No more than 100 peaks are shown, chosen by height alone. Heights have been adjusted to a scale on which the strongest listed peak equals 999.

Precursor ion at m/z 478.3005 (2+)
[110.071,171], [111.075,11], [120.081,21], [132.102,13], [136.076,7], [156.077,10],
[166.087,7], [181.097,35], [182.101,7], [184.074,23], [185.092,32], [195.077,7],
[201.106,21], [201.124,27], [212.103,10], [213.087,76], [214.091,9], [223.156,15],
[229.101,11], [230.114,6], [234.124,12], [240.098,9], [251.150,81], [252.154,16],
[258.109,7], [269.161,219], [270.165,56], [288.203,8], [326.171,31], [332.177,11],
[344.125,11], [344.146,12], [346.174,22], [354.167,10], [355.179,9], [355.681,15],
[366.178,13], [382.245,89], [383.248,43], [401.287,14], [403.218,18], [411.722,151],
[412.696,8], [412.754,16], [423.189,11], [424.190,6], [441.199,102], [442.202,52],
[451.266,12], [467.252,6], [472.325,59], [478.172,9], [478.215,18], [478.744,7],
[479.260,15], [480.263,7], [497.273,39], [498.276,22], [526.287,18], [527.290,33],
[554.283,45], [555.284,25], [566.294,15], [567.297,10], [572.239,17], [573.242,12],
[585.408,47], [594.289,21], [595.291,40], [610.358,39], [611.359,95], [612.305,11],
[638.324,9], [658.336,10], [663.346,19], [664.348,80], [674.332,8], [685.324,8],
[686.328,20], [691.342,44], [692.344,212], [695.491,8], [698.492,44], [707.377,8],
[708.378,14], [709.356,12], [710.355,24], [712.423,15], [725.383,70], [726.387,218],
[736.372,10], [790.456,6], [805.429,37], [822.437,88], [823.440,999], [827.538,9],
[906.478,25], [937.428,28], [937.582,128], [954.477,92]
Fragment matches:
mz,ion
132.102,y1+
230.114,a2+
240.098,b2-H2O+
258.109,b2+
288.203,y2+
354.167,b3-NH3+
401.287,y3+
412.754,b7++
467.252,b4-NH3+
472.325,y4+
585.408,y5+
698.492,y6+
827.538,y7+
Putative IDs:
* QELLALRL 85%
* something unlisted 15%
Modifications: none
Theoretical neutral mass: 954.5862 Da
Error: +0.2 ppm
Bond coverage: 7 of 7
Protein match: E3 ubiquitin-protein ligase TRIM47 (TRIM47, Q96LD4)
Location: 334-341

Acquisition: Species sampled: Homo sapiens. Sample details: material: primary tumor tissue (large intestine); clinical group: colorectal adenocarcinoma; extract: HLA class I peptides (W6/32 immunoprecipitation). The workflow contained no protease digestion step. Instrument for these spectra: Orbitrap Ascend.